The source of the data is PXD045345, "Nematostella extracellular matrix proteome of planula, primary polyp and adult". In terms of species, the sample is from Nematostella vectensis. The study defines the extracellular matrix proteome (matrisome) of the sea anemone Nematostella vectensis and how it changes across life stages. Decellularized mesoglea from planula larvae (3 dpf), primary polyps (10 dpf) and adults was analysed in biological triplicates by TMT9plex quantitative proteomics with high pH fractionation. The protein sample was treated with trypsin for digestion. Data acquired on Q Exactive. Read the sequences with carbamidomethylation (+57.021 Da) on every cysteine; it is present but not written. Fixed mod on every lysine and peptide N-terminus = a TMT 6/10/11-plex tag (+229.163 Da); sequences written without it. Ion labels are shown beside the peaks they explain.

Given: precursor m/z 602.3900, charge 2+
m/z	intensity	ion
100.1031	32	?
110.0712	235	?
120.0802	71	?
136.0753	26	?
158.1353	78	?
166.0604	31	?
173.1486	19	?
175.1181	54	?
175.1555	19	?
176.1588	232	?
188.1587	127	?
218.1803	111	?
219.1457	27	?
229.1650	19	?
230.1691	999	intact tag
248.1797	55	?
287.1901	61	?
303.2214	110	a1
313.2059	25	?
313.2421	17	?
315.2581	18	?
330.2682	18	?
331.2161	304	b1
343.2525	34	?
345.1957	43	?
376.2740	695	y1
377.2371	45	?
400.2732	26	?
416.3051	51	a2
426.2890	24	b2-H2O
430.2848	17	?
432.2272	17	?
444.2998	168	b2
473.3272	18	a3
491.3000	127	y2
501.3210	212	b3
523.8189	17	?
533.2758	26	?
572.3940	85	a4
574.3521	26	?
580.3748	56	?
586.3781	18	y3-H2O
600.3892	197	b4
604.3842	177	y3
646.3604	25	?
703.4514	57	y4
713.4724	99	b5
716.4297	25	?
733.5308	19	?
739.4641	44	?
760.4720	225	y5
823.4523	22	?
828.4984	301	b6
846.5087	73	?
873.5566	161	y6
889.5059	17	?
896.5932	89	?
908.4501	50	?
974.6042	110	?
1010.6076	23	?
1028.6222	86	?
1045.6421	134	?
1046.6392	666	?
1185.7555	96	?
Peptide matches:
#1 TLGVLDK [0.99]
Modifications: only the fixed ones
Elemental formula: C49[13C]8H100N10[15N]2O15
Calculated monoisotopic mass: 1202.7640 Da
Share of listed intensity explained: 57%
Backbone bonds with an ion: 6 of 6
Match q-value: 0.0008
Protein: NADH dehydrogenase [ubiquinone] 1 alpha subcomplex subunit 5 (NEMVEDRAFT_v1g210064, A7SCA4)
Protein's organism: Nematostella vectensis
Neutral mass: 1202.765 Da